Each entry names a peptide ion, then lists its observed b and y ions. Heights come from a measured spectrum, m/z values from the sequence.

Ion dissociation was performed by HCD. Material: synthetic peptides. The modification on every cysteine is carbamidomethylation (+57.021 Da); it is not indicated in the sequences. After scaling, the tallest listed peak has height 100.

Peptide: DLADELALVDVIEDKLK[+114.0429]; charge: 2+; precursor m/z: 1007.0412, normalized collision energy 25
```
229.118(10) = b2
261.156(42) = y1
300.155(7) = b3
374.240(16) = y2
415.182(10) = b4
502.335(15) = y3
544.225(31) = b5
617.362(22) = y4
657.309(40) = b6
728.346(73) = b7
735.432(2) = y12++
746.404(42) = y5
799.954(4) = y13++
841.430(59) = b8
857.467(7) = y14++
859.488(49) = y6
892.986(10) = y15++
940.499(42) = b9
949.528(2) = y16++
958.557(25) = y7
1055.526(17) = b10
1073.584(100) = y8
1154.594(17) = b11
1172.652(76) = y9
1267.678(8) = b12
1285.736(52) = y10
1356.773(47) = y11
1396.721(2) = b13
1469.857(13) = y12
1511.748(1) = b14
1598.900(2) = y13
1639.843(2) = b15
1713.927(3) = y14
1752.927(14) = b16
```

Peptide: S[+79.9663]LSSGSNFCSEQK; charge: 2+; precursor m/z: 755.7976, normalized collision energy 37
```
147.113(49) = y1
275.171(52) = y2
281.090(49) = b2
368.122(14) = b3
404.214(22) = y3
491.246(85) = y4
651.277(100) = y5
798.345(61) = y6
912.388(33) = y7
999.420(37) = y8
1056.442(72) = y9
1143.474(47) = y10
1230.505(25) = y11
```

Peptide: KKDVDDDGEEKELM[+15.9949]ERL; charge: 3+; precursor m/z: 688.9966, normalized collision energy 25
```
129.102(71) = b2++
132.102(2) = y1
257.197(24) = b2
288.203(4) = y2
372.224(6) = b3
417.246(4) = y3
467.755(14) = y7++
501.722(4) = b9++
532.276(29) = y8++
564.281(10) = y4
566.244(8) = b10++
586.320(10) = b5
625.308(61) = y10++
630.291(35) = b11++
677.365(18) = y5
682.822(43) = y11++
694.812(24) = b12++
701.346(20) = b6
740.335(22) = y12++
751.354(8) = b13++
797.849(20) = y13++
806.408(24) = y6
816.373(22) = b7
824.872(4) = b14++
847.383(27) = y14++
873.395(12) = b8
889.393(6) = b15++
904.896(100) = y15++
934.503(8) = y7
968.944(71) = y16++
1002.437(18) = b9
1131.480(12) = b10
```

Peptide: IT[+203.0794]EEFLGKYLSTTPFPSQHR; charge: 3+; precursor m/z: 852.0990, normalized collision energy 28
```
175.119(11) = y1
312.178(3) = y2
312.664(9) = y5++
434.725(31) = y7++
485.249(5) = y8++
527.268(2) = y4
624.321(50) = y5
717.362(2) = y12++
771.390(8) = y6
809.920(8) = y14++
866.462(11) = y15++
868.442(100) = y7
939.997(13) = y16++
969.490(13) = y8
1004.518(6) = y17++
1069.039(11) = y18++
1070.538(15) = y9
1157.570(13) = y10
1270.654(10) = y11
1433.717(13) = y12
1484.752(3) = b11
1618.834(7) = y14
```

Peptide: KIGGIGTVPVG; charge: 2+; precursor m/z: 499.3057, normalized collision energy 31
```
175.108(4) = y2
272.160(99) = y3
314.195(2) = b7++
363.729(4) = b8++
371.229(3) = y4
412.255(10) = b9++
469.313(4) = b5
526.335(2) = b6
627.382(12) = b7
726.451(100) = b8
```